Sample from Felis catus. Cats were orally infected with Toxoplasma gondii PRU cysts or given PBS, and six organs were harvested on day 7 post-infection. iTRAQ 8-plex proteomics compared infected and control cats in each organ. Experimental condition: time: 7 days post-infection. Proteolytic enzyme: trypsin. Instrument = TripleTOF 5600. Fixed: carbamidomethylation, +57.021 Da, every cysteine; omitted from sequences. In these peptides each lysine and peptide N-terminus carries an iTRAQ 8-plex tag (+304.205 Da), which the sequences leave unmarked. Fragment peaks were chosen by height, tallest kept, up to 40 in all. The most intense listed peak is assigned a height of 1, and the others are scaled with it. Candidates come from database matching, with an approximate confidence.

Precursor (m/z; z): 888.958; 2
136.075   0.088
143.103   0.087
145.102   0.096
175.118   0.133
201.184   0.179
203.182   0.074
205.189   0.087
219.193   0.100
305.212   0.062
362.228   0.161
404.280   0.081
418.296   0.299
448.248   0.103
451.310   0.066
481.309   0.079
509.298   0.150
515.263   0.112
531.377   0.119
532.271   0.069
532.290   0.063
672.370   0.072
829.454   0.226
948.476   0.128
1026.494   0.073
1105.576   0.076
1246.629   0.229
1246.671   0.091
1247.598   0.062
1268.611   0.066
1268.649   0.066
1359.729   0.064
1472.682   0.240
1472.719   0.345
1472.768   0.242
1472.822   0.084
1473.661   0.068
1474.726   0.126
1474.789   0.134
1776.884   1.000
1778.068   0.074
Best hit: GFYFEPLSPPYR (99%)
Mods: only the fixed ones
Elemental formula: C80[13C]7H121N18[15N]O21
Calculated monoisotopic mass: 1775.9190 Da
Intensity explained: 25%
Protein: Peptidase S1 domain-containing protein (LOC101089318, A0ABI7WGG6)
Residues: 391-402
Residues the ladder does not order: F4-E5, P6-S8, P9-Y11
Annotation:
ion	m/z
y1	175.118
y4	532.290
y7	829.454
y9	1105.576
y10	1268.649
b1	362.228
b2	509.298
b3	672.370
b5	948.476
y4-NH3	515.263
a2	481.309
immonium Y	136.075
whole tag	305.212